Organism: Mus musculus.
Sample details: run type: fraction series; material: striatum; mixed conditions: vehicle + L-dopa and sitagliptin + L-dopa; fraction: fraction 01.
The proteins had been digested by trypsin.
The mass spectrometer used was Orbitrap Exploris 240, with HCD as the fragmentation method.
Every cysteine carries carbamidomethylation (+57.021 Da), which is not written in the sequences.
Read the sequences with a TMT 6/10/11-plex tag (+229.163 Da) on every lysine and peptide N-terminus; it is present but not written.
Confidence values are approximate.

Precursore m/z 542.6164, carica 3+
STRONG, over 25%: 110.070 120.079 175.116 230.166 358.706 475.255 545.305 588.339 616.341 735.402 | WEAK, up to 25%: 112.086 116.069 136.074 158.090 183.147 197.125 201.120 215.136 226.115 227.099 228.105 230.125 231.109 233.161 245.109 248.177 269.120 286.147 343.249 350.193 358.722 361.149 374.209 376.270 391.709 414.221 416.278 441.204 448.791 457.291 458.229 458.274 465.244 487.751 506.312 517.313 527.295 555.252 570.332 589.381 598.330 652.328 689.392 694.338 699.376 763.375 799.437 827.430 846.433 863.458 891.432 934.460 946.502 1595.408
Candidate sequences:
1. LDSAM(ox)QFLTAQR 99%
PTMs: oxidation on M5
Theoretical neutral mass: 1624.8446 Da
Intensity explained: 69%
Bond coverage: 10 of 11
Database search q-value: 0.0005
Measured neutral mass: 1624.827 Da
Interpreted peaks: y1 +R at 175.116; y3 +AQ at 374.209; y4 +T at 475.255; y5 +L at 588.339; y6 +F at 735.402; y7 +Q at 863.458; b1 +L at 343.249; b2 +D at 458.274; b3 +S at 545.305; b4 +A at 616.341; b5 +M(ox) at 763.375; b6 +Q at 891.432; y1-NH3 at 158.090; y2-NH3 at 286.147; y4-NH3 at 458.229; y5-H2O at 570.332; y7-NH3 at 846.433; y8-CH4SO at 946.502; b3-H2O at 527.295; b4-H2O at 598.330; b5-CH4SO at 699.376; b6-CH4SO at 827.430; a3 at 517.313; LT-H2O internal at 197.125; LT internal at 215.136; imm. R-NH3 at 112.086; imm. F at 120.079; tag ion at 230.166